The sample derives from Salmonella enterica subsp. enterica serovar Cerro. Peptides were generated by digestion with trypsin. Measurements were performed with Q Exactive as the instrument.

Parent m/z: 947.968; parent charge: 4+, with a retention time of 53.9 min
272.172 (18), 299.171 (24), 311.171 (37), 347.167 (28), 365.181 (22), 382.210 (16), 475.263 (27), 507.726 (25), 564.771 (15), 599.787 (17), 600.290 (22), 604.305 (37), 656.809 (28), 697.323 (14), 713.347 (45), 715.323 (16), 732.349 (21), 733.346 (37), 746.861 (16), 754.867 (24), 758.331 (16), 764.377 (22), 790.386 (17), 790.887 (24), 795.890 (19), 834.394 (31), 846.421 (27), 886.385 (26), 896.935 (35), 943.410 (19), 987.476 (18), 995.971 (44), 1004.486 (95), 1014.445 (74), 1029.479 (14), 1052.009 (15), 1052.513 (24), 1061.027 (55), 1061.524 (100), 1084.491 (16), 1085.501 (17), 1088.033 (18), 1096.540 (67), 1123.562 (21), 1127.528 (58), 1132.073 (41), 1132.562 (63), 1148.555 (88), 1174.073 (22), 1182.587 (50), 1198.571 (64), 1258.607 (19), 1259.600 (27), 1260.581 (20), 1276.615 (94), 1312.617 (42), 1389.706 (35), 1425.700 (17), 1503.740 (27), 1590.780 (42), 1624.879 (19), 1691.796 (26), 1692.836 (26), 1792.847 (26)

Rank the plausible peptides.
VEMFNHQGALANLTAAINTTTSNIQSLNTEEKDGR, 99%

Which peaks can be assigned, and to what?
299.171: LAN internal, 347.167: y3, 475.263: y4, 507.726: b9 2+, 599.787: b11 2+, 600.290: b11 2+ iso1, 604.305: y5, 656.809: b12 2+, 713.347: b13 2+, 733.346: y6, 754.867: b14-H2O 2+, 758.331: b6, 790.386: b15-H2O 2+, 790.887: b15-NH3 2+, 795.890: y14 2+, 834.394: y7, 846.421: y15 2+, 886.385: b7, 896.935: y16 2+, 943.410: b8, 995.971: y18-NH3 2+, 1004.486: y18 2+, 1014.445: b9, 1052.009: y19-H2O 2+, 1052.513: y19-NH3 2+, 1061.027: y19 2+, 1061.524: y9, 1088.033: y20-NH3 2+, 1096.540: y20 2+, 1123.562: y21-NH3 2+, 1127.528: b10, 1132.073: y21 2+, 1148.555: y10, 1174.073: y22-NH3 2+, 1182.587: y22 2+, 1198.571: b11, 1258.607: y11-H2O, 1259.600: y11-NH3, 1276.615: y11, 1312.617: b12, 1389.706: y12, 1425.700: b13, 1503.740: y13, 1590.780: y14, 1792.847: y16

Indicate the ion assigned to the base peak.
m/z 1061.524, ion y9, the last 9 residues (LNTEEKDGR), charge 1+.

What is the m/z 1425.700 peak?
Peak at m/z 1425.700, assigned b13: the first 13 residues (VEMFNHQGALANL), charge 1+.

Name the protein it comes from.
guanosine-3',5'-bis(diphosphate) 3'-diphosphatase (spoT, A0A2T9Q998), residues 632 to 666 (other genes whose proteins hold it: 1).